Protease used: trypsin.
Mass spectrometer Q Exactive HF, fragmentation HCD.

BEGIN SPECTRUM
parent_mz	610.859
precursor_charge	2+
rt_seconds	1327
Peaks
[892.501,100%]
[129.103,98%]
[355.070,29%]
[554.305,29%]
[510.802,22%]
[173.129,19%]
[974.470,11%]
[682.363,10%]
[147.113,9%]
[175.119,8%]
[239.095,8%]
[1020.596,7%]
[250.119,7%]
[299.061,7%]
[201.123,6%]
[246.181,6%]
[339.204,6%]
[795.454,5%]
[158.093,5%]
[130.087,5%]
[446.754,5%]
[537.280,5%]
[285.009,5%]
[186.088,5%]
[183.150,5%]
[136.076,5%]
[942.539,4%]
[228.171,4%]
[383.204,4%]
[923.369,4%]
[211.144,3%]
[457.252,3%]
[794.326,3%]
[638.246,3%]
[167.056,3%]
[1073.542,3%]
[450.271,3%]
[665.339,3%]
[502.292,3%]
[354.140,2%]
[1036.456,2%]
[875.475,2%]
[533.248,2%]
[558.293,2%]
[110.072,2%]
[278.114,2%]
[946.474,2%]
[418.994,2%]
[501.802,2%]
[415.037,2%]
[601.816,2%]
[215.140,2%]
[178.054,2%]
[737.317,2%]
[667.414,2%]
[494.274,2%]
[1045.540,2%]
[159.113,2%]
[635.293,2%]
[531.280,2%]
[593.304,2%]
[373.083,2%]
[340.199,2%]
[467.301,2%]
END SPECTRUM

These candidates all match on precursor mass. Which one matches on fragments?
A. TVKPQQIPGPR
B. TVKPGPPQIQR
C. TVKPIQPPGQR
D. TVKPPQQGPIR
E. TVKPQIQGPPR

Candidate C.

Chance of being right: 0.99
Explained peaks: 175.119: y1+ | 457.252: y4+ | 554.305: y5+ | 682.363: y6+ | 795.454: y7+ | 892.501: y8+ | 446.754: y8++ | 1020.596: y9+ | 510.802: y9++ | 201.123: b2+ | 667.414: b6+ | 158.093: y1-NH3+ | 537.280: y5-NH3+ | 665.339: y6-NH3+ | 875.475: y8-NH3+ | 502.292: y9-NH3++ | 173.129: a2+ | 183.150: internal PI-CO | 186.088: internal GQ | 211.144: internal PI | 228.171: internal VK | 339.204: internal PIQ | 467.301: internal KPIQ